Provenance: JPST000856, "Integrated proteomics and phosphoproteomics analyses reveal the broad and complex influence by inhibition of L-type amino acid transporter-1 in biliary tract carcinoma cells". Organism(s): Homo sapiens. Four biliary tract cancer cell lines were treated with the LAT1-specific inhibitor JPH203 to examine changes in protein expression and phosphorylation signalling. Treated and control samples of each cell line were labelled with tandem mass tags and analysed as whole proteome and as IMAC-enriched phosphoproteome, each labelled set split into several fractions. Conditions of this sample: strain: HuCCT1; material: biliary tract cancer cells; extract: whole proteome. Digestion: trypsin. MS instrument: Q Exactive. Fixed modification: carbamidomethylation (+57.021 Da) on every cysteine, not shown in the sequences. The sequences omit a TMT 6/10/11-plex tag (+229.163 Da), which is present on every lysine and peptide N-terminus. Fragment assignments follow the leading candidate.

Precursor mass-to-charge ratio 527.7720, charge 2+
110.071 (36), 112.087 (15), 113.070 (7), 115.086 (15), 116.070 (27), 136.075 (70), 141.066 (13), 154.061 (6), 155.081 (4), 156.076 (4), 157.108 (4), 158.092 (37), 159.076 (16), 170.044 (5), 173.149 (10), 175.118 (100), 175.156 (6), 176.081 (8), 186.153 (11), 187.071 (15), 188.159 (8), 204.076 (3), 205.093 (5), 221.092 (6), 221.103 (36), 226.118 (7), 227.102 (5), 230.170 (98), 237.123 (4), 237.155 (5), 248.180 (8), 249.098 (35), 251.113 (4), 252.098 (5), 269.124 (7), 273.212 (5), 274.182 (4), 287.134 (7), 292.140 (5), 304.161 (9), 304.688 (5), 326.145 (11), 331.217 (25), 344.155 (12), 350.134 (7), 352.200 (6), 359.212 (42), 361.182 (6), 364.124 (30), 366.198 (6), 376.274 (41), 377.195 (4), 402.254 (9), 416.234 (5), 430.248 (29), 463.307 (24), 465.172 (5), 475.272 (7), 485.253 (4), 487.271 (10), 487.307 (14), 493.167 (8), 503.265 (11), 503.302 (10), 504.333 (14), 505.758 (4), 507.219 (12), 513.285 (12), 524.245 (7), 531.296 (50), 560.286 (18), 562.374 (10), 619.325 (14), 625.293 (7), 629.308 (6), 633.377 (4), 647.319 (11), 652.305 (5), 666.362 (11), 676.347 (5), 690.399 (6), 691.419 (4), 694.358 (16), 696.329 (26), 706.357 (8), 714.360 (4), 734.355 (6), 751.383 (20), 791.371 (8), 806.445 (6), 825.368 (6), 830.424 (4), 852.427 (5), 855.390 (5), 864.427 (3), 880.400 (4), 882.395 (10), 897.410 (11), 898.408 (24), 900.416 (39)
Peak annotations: y1+ (175.12), y2+ (304.16), y3+ (361.18), y4+ (524.25), y5+ (625.29), y6+ (696.33), b1+ (359.21), b2+ (430.25), b3+ (531.30), b4+ (694.36), b5+ (751.38), y1-H2O+ (157.11), y1-NH3+ (158.09), y2-NH3+ (287.13), y3-NH3+ (344.16), y4-NH3+ (507.22), b3-H2O+ (513.29), b4-H2O+ (676.35), a1+ (331.22), a2+ (402.25), a3+ (503.30), a4+ (666.36), int(YGE) (350.13), immonium R-NH3 (112.09), immonium Y (136.08), whole tag (230.17)
Peptide candidates: {"EATYGER": "99%"}
Modifications: only the fixed ones
Theoretical neutral mass: 1053.5294 Da
Precursor error: +0.1 ppm
Backbone bonds with an ion: 6 of 6
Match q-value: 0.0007
Protein match: Ribonucleoside-diphosphate reductase subunit M2 (RRM2, P31350)
Residues: 218-224
Neutral mass: 1053.529 Da
Order not fixed by the main ion series: none
Likely interfering peptide: EGSGSSGTGEQK, 3+, precursor 527.94. Ions: y1+ (376.27), b2+ (416.23), b3+ (503.27), y2+ (504.33), b4+ (560.29), y3+ (633.38), b5+ (647.32), y4+ (690.40), b6+ (734.36), b7+ (791.37)